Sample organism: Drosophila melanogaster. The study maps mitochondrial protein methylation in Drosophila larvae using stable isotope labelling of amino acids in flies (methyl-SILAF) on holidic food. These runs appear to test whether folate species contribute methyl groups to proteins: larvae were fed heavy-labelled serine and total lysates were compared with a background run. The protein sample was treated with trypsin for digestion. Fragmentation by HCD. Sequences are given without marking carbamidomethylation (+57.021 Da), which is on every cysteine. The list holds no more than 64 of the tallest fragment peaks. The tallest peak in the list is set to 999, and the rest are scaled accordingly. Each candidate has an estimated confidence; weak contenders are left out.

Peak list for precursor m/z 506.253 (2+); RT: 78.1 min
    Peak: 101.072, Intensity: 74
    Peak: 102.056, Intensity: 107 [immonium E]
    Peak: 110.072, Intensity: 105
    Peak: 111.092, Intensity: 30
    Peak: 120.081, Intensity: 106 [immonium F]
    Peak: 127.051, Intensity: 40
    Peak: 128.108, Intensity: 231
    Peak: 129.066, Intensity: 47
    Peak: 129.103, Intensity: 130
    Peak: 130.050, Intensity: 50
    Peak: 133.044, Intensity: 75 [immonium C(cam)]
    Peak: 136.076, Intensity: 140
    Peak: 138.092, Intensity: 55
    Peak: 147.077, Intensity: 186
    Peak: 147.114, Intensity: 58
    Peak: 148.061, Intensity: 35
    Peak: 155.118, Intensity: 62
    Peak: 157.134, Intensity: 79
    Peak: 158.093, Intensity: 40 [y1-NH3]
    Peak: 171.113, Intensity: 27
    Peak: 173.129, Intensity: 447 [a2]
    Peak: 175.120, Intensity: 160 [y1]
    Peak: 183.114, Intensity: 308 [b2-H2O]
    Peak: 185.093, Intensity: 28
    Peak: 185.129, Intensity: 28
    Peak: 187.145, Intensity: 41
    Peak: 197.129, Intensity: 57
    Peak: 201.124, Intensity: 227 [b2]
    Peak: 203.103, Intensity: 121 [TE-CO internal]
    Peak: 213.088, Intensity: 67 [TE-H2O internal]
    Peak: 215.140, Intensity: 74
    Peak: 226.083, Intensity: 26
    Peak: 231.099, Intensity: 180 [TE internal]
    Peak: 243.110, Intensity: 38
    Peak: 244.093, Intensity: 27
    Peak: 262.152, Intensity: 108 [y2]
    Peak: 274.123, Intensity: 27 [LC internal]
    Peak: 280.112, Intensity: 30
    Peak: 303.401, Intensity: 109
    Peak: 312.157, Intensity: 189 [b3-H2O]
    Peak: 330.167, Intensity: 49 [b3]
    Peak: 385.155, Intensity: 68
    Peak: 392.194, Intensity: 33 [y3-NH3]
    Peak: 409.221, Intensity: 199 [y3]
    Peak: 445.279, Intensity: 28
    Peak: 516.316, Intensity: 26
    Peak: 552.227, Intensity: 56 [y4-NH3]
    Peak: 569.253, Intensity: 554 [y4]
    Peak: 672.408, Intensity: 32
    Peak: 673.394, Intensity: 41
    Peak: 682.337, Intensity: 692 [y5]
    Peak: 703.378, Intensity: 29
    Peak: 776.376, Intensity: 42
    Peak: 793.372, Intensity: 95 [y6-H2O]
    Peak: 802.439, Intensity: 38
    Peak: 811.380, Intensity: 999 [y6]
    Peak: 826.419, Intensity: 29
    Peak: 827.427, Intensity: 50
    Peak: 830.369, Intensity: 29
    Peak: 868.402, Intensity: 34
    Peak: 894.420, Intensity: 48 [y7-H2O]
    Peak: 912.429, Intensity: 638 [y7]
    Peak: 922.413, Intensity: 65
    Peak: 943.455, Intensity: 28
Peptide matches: {"VTELCFSR": "99%"}
Modifications: only the fixed ones
Molecular formula: C43H70N12O14S
Theoretical neutral mass: 1010.4855 Da
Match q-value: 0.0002
Residues the ladder does not order: none